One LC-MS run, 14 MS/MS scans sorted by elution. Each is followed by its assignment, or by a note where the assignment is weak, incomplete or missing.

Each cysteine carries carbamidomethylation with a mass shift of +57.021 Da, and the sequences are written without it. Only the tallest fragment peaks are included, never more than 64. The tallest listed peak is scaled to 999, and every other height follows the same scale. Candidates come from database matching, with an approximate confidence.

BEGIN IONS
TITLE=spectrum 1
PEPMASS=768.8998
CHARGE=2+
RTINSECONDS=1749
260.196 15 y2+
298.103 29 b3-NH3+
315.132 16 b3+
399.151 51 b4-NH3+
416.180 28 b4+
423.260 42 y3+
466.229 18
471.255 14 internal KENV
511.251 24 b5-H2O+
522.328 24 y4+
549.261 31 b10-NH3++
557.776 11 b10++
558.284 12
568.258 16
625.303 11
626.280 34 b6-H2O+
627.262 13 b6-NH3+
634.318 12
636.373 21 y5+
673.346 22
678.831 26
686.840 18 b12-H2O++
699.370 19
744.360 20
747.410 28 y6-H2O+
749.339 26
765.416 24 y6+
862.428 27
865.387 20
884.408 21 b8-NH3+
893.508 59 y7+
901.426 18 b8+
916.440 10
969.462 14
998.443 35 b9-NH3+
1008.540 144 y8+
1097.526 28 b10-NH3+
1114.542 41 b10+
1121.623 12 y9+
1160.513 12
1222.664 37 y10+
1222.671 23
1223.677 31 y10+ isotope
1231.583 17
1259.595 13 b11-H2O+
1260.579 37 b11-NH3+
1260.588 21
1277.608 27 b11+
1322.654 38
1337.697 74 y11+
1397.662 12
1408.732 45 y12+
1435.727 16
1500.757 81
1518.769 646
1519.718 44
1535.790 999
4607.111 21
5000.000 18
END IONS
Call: QADTIDKENVYIK
Certainty: 0.99

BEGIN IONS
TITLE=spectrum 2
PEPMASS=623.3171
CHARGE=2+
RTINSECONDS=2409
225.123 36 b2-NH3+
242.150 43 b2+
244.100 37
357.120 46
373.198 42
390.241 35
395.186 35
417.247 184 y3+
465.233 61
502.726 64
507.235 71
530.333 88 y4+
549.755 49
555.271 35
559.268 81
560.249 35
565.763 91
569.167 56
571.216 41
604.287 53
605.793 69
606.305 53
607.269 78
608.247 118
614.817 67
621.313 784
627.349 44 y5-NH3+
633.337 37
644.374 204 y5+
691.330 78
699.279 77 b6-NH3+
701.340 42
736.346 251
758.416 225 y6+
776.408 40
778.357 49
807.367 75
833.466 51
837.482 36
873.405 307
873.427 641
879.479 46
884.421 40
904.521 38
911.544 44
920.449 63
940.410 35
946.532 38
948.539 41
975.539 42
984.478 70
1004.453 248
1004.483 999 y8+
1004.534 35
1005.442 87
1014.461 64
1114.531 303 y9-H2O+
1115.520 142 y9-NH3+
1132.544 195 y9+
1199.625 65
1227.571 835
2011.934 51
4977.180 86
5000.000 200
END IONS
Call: LQMDNNIIER
Certainty: 0.99

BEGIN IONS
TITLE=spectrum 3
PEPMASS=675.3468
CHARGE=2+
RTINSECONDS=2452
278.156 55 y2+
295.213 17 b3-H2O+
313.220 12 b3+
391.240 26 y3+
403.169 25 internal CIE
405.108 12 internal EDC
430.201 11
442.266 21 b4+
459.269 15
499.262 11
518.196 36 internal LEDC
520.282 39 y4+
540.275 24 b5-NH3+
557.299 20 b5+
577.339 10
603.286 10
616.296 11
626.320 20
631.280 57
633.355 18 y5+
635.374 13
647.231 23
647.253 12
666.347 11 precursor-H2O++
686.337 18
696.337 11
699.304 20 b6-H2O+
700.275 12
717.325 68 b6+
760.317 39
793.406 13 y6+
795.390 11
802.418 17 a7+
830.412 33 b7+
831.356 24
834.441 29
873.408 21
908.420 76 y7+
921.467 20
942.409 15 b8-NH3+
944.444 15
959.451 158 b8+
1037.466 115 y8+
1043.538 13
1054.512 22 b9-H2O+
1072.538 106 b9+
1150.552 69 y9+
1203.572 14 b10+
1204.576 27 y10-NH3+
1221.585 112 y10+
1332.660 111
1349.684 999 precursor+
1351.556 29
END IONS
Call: KALEDCIEIMK
Certainty: 0.99

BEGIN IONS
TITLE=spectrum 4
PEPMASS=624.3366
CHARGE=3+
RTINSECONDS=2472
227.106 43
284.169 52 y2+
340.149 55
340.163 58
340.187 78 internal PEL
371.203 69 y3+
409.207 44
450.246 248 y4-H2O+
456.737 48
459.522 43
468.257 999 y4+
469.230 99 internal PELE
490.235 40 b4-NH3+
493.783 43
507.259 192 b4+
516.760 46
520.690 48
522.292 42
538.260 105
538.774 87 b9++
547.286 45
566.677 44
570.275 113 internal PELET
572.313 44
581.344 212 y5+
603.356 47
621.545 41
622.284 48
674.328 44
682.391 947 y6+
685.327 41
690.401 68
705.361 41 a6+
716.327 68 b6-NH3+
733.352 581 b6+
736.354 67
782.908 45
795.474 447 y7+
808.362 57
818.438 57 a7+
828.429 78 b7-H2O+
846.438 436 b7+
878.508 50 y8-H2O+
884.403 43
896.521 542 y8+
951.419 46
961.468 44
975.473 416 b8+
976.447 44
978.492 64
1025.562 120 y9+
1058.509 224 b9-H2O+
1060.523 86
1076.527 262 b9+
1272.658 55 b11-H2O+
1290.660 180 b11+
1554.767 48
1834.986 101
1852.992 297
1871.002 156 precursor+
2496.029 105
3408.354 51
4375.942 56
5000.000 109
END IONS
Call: KYNTPELETLTIPSHK
Certainty: 0.99

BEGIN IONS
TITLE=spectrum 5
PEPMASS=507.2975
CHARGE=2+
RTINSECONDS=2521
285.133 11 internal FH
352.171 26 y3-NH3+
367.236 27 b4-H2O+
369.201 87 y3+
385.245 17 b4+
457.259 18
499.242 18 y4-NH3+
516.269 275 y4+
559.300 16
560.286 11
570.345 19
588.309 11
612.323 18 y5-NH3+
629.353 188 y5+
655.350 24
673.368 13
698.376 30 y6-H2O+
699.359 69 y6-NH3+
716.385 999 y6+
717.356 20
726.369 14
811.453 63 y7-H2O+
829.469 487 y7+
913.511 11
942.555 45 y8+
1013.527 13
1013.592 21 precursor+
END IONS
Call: ALISLFHGR
Certainty: 0.99

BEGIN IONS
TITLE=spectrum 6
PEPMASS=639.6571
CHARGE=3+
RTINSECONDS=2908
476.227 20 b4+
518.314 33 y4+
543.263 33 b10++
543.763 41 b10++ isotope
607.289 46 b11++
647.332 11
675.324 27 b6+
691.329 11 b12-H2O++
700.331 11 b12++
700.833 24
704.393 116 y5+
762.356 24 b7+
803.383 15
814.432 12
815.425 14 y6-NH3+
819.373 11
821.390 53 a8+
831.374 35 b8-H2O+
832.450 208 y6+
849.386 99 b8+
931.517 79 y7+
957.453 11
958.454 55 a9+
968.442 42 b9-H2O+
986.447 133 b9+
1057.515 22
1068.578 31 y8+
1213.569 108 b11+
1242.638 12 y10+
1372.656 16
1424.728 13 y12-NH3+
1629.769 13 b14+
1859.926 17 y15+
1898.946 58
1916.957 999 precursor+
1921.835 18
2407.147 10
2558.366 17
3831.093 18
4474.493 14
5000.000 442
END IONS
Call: GRFDQASSHVQWMVIR
Certainty: 0.99

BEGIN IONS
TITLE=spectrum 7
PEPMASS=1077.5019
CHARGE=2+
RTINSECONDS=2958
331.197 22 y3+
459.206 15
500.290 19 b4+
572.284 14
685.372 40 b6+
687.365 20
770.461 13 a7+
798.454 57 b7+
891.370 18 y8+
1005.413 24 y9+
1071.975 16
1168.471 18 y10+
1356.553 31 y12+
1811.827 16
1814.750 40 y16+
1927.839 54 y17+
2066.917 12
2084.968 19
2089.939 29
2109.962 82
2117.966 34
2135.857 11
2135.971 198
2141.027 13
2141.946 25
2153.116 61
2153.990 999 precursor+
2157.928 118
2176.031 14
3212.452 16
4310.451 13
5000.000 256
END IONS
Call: IIICGQISTYNNSEDDPSK
Certainty: 0.90

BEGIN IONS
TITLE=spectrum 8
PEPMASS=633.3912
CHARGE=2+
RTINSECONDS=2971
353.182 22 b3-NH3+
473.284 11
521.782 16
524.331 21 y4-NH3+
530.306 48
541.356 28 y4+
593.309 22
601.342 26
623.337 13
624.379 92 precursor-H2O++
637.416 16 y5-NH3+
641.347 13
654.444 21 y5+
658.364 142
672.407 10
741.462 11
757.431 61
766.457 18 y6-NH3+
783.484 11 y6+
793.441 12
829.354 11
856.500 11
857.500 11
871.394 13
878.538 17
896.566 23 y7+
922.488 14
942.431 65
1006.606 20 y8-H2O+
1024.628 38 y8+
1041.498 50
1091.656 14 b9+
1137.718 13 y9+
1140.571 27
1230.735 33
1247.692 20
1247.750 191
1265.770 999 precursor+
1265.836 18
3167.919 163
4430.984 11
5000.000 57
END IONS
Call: QIQLEIPLRR
Certainty: 0.45
Close rivals: QIQIELPLRR (0.45)
The I/L forms fit the peaks equally well.

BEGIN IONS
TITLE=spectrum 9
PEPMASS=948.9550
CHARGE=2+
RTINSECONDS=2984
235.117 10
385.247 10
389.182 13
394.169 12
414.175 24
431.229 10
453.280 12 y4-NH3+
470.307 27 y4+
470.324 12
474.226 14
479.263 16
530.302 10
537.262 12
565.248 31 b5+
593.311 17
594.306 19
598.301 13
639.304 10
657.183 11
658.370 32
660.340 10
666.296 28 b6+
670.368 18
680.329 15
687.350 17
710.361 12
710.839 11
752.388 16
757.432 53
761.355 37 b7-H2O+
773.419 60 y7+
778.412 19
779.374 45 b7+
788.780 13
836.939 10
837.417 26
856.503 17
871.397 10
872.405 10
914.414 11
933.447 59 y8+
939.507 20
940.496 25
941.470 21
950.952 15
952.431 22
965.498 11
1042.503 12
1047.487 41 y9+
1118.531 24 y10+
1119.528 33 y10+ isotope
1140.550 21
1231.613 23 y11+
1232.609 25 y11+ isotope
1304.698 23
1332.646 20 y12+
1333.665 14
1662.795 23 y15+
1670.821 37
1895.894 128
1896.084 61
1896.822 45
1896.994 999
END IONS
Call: AYACVTLANCSTDPVVR
Certainty: 0.99

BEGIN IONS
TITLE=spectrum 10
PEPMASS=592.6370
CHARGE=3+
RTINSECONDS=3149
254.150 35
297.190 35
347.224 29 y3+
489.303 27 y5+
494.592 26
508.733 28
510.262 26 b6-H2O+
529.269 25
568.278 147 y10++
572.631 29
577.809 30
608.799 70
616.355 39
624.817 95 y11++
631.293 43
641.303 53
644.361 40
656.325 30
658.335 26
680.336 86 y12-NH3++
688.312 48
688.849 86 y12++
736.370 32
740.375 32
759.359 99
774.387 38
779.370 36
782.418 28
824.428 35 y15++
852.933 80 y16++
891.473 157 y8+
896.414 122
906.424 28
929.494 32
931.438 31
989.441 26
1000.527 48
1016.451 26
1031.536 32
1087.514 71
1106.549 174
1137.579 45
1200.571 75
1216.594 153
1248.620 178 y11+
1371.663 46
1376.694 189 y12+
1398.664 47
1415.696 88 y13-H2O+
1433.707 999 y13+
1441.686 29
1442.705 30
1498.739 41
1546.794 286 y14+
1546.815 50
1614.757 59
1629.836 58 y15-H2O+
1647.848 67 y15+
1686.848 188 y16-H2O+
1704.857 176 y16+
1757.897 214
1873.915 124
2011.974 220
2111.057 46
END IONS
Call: AGTLGQLEDMRDAALSK
Certainty: 0.99

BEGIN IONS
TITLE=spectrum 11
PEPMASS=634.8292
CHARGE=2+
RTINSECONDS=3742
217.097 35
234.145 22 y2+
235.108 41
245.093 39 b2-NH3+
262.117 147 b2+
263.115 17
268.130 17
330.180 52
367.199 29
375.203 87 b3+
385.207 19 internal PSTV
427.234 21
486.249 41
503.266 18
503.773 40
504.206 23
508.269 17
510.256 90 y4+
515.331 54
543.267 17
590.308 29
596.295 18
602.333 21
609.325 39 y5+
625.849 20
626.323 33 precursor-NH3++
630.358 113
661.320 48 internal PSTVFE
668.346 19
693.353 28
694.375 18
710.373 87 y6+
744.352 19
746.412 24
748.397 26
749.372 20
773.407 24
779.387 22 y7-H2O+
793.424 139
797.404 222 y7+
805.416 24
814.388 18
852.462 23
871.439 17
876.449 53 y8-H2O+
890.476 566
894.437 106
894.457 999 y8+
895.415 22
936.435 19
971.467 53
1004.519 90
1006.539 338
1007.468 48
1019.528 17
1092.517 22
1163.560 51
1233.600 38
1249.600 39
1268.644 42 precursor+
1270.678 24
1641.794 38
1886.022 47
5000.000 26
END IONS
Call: FNLPSTVFESK
Certainty: 0.99
Likely co-fragmented peptide: DFNPYDQLVR, 2+, precursor 633.81. Ions: y4+ 515.33, y5+ 630.36, y6+ 793.42, y7+ 890.48, y8+ 1004.52

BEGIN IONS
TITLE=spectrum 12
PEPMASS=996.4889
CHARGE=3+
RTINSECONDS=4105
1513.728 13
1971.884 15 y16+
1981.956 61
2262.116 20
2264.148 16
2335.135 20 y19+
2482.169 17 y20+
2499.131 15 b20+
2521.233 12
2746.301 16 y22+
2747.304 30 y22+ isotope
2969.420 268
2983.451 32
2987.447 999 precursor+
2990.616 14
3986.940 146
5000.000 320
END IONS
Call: QIYTFHIIETDNSEYSKENWLQTK
Certainty: 0.60

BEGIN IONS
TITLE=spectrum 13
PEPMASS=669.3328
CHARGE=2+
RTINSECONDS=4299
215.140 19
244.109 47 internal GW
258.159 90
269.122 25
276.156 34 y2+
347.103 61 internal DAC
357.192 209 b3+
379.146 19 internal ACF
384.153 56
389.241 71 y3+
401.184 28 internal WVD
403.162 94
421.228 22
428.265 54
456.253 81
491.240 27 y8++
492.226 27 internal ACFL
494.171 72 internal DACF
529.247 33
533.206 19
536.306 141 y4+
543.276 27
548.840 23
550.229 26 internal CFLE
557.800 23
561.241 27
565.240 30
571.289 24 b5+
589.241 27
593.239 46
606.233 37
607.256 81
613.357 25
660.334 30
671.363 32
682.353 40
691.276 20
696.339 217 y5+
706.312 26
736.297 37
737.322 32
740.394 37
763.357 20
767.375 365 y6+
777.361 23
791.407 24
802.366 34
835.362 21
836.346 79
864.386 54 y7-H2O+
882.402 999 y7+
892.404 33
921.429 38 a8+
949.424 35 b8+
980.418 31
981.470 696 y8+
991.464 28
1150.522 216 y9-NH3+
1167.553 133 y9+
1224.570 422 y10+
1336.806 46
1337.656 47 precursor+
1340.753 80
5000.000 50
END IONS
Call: IGWVDACFLEK
Certainty: 0.99

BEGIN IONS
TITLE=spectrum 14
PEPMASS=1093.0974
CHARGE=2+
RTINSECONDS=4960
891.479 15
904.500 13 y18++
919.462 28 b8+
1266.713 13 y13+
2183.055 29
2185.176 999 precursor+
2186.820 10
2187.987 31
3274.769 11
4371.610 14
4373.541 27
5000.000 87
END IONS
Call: TIYTFVGHPQAVIEAALAAGR
Certainty: 0.60

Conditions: Biological source: Adineta vaga. Conditions of this sample: material: whole animal soluble protein extract. Protease for the digest: trypsin. Note that the instrument was timsTOF Pro.